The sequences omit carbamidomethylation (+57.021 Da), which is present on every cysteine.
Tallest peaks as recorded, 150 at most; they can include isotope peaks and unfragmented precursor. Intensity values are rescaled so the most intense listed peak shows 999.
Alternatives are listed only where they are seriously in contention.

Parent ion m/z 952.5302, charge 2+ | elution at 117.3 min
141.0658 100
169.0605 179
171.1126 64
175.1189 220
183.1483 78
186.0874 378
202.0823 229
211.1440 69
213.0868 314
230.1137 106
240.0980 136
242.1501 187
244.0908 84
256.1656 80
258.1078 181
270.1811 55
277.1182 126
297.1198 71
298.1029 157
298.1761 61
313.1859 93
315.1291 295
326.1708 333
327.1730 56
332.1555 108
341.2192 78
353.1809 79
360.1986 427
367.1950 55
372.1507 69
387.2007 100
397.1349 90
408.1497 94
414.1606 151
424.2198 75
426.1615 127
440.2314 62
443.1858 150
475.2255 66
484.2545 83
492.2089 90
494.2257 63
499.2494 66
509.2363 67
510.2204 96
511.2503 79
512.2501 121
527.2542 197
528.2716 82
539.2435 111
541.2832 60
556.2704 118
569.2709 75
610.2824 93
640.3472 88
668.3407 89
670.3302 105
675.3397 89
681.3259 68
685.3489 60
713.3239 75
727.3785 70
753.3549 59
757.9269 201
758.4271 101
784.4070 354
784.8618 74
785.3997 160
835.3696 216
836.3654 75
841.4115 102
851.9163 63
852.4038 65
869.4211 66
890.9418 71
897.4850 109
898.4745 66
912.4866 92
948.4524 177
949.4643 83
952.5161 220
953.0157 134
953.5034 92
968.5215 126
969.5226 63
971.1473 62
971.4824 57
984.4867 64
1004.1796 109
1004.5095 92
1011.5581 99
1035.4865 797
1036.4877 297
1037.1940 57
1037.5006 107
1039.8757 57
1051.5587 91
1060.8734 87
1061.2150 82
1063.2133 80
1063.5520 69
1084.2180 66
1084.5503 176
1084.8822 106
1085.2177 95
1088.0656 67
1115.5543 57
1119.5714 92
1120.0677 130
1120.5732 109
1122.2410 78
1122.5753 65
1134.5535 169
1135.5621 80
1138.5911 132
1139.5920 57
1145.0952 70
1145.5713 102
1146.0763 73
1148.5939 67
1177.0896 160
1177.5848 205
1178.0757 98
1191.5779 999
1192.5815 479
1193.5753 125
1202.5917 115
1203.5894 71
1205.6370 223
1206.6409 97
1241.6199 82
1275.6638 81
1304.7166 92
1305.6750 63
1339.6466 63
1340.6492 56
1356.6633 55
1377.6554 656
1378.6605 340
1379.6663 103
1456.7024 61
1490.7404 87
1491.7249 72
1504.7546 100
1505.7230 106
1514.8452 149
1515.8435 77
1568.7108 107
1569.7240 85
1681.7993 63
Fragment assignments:
| m/z | ion |
|---|---|
| 175.1189 | y1 |
| 387.2007 | y3 |
| 912.4866 | y8 |
| 1011.5581 | y9 |
| 1205.6370 | y11 |
| 1304.7166 | y12 |
| 1514.8452 | y14 |
| 757.9269 | y14^2+ |
| 277.1182 | b2 |
| 668.3407 | y6-NH3 |
| 758.4271 | y14^2+ isotope |
| 1206.6409 | y11 isotope |
| 1515.8435 | y14 isotope |
Peptide call: EFLPIVGHVQVAQVPDR, probability 0.90
Mass error: +7.5 ppm; Share of listed intensity explained: 9%; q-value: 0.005; Precursor neutral mass: 1903.046 Da; Order not shown by the fragments: E1-F2, P4-I5, G7-H8, Q10-V14, P15-D16

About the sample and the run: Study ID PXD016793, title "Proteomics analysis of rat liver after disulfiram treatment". Biological source: Rattus norvegicus. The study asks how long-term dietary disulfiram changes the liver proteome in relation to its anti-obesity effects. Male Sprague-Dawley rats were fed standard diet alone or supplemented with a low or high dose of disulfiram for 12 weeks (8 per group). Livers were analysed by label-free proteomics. The sample: strain: Sprague-Dawley; material: liver; treatment: none (standard diet alone); dose: 0 mg/kg body weight; medium: standard diet; time: 12 weeks. The proteins had been digested by trypsin. The peptide ions were fragmented by HCD; the mass spectrometer was Q Exactive.